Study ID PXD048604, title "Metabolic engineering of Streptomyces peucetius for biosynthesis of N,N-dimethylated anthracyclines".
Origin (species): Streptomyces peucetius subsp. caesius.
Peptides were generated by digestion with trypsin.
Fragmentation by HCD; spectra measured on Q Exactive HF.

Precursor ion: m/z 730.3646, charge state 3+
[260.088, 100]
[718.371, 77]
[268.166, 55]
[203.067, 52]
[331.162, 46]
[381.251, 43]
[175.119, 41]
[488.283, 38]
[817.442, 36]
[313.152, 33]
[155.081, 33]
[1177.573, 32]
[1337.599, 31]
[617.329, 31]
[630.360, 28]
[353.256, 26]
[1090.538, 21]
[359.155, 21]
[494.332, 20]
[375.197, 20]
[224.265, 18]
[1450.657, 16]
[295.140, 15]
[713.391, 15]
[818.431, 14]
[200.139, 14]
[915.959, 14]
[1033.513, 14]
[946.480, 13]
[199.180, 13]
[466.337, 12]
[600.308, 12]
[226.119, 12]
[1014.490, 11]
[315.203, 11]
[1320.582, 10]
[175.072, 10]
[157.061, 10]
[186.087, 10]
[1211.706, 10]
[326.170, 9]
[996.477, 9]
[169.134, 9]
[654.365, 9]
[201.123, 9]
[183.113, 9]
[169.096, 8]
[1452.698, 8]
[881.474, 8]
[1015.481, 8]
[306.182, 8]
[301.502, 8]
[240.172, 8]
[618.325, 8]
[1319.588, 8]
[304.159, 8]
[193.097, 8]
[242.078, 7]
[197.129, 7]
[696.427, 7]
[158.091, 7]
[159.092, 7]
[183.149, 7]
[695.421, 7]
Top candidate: SDGVPGLLLC[Carbamidomethyl]SGSEVTELAER, firm
Mods: carbamidomethylation on C10
Elemental formula: C91H153N25O35S
Bonds covered: 16 of 20
Neutral mass: 2188.072 Da
Stretches of unproven order: S1-D2, P5-L8
Ion assignments: 260.088 b3, 718.371 y6, 268.166 int PGL, 203.067 b2, 331.162 a4, 381.251 int PGLL, 175.119 y1, 488.283 y4, 817.442 y7, 155.081 int PG, 1177.573 y11, 1337.599 y12, 617.329 y5, 1090.538 y10, 359.155 b4, 494.332 int PGLLL, 375.197 y3, 1450.657 y13, 915.959 y17^2+, 1033.513 y9, 946.480 y8, 600.308 y5-17, 1320.582 y12-17, 175.072 a2, 169.134 int VP-28, 654.365 int PGLLLC[Carbamidomethyl], 201.123 int VT, 183.113 int VT-18, 1319.588 y12-18, 304.159 y2, 242.078 b3-18, 197.129 int VP, 158.091 y1-17